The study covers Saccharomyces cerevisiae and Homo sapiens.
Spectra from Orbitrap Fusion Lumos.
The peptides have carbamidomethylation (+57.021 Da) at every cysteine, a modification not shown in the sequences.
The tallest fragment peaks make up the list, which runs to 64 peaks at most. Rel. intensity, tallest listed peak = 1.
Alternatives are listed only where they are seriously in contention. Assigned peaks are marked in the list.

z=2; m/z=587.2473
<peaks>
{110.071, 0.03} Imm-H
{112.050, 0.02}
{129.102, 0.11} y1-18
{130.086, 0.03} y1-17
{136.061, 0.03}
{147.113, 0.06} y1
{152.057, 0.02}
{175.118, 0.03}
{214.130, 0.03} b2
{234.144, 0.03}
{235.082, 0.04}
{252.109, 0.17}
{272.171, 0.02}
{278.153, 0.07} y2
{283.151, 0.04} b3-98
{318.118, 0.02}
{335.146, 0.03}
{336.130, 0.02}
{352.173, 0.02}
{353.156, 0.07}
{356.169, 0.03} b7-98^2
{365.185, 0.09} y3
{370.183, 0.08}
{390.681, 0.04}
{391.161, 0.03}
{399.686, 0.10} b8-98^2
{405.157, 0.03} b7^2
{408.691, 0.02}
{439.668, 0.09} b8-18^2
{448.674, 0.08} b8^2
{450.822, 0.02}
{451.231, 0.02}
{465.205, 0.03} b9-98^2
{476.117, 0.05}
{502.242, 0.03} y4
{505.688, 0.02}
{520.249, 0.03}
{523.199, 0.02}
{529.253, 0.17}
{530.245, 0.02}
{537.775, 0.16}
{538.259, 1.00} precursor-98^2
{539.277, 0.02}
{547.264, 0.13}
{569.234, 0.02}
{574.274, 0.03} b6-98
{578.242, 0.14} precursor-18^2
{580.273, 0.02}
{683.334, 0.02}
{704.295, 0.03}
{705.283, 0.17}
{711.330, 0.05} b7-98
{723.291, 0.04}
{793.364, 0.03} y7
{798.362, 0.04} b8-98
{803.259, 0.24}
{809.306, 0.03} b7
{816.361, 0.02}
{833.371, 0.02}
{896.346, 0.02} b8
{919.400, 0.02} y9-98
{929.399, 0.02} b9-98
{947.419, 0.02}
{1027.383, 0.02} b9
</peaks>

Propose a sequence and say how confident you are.
RGS(+79.97)FSGHSMK - fairly high, 95%

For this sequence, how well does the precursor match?
Referenced to the computed m/z of 587.2472, the error is +0.2 ppm.

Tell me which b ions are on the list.
b2, b7, b8 and b9.